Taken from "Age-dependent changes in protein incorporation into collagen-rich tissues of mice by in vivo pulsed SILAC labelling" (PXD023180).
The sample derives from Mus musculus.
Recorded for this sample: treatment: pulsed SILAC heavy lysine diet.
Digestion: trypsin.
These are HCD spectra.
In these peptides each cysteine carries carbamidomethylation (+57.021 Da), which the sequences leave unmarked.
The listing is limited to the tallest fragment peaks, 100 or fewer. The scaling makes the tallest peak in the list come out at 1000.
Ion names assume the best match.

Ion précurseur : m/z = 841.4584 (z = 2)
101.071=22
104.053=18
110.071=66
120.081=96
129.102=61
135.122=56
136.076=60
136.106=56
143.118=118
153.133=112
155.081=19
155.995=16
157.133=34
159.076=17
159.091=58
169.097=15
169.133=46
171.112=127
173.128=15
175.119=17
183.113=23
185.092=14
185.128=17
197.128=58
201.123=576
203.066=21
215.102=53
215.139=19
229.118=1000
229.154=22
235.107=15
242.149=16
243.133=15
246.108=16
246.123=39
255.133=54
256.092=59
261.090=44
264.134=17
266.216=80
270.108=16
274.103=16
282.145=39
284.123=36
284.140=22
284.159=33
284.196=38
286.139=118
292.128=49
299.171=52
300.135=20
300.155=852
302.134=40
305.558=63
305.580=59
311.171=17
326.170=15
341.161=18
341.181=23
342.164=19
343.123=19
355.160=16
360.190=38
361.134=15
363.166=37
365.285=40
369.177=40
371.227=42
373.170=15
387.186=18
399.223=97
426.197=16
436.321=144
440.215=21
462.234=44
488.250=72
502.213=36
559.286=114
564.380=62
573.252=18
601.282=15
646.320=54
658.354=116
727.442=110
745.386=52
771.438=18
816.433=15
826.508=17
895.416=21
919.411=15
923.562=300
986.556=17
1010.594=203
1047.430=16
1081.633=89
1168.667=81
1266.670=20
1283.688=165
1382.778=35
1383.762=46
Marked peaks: 153.13 -> y1; 266.22 -> y2; 365.29 -> y3; 436.32 -> y4; 564.38 -> y5; 727.44 -> y6; 826.51 -> y7; 923.56 -> y8; 1010.59 -> y9; 1081.63 -> y10; 1168.67 -> y11; 1283.69 -> y12; 229.12 -> b2; 300.16 -> b3; 399.22 -> b4; 601.28 -> b6; 135.12 -> y1-H2O; 136.11 -> y1-NH3; 1266.67 -> y12-NH3; 282.15 -> b3-H2O; 201.12 -> a2; 371.23 -> a4; 143.12 -> AV-CO internal; 157.13 -> LA-CO internal; 159.08 -> SA internal; 169.13 -> PV-CO internal; 171.11 -> AV internal; 185.09 -> SP internal; 185.13 -> LA internal; 197.13 -> PV internal; 203.07 -> DS internal; 215.10 -> VD internal; 246.11 -> SAS internal; 256.09 -> DSA-H2O internal; 264.13 -> YQ-CO internal; 274.10 -> DSA internal; 284.12 -> VDS-H2O internal; 284.16 -> SPV internal; 284.20 -> LAV internal; 286.14 -> AVD internal; 292.13 -> YQ internal; 299.17 -> QAV internal; 302.13 -> VDS internal; 360.19 -> PVY internal; 361.13 -> DSAS internal; 363.17 -> YQA internal; 373.17 -> AVDS internal; 462.23 -> VYQA internal; 488.25 -> PVYQ internal; 559.29 -> PVYQA internal; 658.35 -> PVYQAV internal; 101.07 -> imm Q; 136.08 -> imm Y
Match: DLAVDSASPVYQAVIK(+6.02)
Est. probability: 99%
Chemical formula: C69[13C]6H122N18O25
Share of listed intensity explained: 81%
Bonds covered: 14 of 15
From protein: LIM domain-binding protein 3 (Ldb3, Q9JKS4)
Protein positions: 233-248